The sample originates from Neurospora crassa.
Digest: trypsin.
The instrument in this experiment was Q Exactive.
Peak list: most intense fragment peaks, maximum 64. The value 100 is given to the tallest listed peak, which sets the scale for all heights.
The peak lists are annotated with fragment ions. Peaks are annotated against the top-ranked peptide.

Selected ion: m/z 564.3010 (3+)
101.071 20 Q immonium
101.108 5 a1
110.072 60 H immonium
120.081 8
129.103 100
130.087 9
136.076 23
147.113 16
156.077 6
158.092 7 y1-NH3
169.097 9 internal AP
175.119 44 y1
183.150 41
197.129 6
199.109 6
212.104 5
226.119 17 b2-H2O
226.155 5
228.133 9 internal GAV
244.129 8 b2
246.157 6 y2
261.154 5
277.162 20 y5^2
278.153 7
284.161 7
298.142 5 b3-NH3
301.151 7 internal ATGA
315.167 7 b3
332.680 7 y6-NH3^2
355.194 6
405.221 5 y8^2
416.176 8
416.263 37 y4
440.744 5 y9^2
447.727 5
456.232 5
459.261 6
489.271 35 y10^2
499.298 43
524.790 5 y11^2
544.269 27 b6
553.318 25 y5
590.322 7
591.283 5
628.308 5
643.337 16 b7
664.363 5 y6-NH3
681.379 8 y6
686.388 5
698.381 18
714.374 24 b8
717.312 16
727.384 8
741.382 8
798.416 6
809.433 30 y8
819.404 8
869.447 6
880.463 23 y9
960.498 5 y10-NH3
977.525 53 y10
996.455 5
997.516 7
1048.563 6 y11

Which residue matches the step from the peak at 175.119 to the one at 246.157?
The observed gap, 71.038, agrees with the residue mass of alanine (A), 71.037.

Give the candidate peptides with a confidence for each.
  KDATGAVAPAGAQHGIAR	0.99

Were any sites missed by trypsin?
1, after K1.